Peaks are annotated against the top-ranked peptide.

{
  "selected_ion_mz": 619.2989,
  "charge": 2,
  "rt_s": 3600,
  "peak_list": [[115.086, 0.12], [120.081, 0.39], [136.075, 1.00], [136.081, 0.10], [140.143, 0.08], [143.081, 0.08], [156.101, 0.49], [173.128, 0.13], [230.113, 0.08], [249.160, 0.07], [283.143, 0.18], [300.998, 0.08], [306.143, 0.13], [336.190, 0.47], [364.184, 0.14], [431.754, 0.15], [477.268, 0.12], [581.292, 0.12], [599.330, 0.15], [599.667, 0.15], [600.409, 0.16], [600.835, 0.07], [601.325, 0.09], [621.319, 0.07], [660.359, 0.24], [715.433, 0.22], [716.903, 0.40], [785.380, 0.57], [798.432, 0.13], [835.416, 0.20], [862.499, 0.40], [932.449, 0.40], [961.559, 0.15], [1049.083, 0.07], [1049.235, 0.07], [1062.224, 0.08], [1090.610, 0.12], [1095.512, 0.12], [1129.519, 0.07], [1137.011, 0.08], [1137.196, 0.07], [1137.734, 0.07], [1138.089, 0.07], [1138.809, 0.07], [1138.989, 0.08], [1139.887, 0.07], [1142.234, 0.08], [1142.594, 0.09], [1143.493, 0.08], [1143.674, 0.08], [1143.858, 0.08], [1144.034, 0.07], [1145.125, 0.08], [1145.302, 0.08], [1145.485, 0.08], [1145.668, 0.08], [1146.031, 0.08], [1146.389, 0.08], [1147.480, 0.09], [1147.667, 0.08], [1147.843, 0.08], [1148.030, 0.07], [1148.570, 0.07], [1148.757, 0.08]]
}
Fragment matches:
y5	581.292
y7 +GF	785.380
y8 +F	932.449
y9 +Y	1095.512
b2 +AA	143.081
b3 +Y	306.143
a2	115.086
imm F	120.081
imm Y	136.075
Top candidate: AAYFGFFDTAK
Probability: 55%
Close rivals: none

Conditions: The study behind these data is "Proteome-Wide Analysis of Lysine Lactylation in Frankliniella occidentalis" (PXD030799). Taxon: Frankliniella sp. BIOUG14947-G11. Sample conditions: material: whole insect; extract: anti-lactyllysine immunoaffinity enrichment. Digestion of the proteins employed trypsin. The instrument was Q Exactive HF, and the fragmentation method was HCD.